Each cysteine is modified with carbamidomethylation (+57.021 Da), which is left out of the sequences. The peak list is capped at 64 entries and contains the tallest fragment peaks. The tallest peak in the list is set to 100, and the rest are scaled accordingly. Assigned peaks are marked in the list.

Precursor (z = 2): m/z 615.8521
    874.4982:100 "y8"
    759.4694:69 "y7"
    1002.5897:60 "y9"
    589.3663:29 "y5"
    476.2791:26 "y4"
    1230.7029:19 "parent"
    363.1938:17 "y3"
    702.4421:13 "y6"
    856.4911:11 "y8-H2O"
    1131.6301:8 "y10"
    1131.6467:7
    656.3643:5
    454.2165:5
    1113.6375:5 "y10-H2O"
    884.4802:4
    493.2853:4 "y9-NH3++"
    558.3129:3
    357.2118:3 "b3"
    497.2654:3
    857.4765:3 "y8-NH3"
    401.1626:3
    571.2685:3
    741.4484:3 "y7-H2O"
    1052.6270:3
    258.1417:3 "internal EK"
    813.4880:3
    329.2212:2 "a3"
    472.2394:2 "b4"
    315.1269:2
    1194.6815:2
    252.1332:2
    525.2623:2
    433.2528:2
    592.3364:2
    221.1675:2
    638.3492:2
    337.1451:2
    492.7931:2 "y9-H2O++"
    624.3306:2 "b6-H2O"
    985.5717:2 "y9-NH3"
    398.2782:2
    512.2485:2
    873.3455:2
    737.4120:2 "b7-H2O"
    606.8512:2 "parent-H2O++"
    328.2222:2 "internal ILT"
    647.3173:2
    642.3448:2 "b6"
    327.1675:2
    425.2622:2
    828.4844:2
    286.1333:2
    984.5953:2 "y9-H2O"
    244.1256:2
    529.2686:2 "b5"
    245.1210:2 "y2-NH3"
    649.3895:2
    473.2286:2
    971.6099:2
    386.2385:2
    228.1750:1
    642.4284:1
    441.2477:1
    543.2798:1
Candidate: VEKDGLILTSR
Estimated confidence: secure, 99%
Modifications: none | Elemental formula: C53H95N15O18 | Cleavages seen: 8 of 10 | From protein: Parkinson disease protein 7 homolog (Park7, Q99LX0) | Observed mass: 1229.690 Da

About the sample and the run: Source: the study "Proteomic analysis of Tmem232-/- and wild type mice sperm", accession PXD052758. Material from Mus musculus was analysed. Experimental condition: material: sperm from caudal epididymis; time: 8 weeks old; multiplexed genotypes: Tmem232 knockout and wild type. The digestion used trypsin. MS/MS acquired on timsTOF Pro. The software merged each recognised isotope cluster into one peak at charge 1.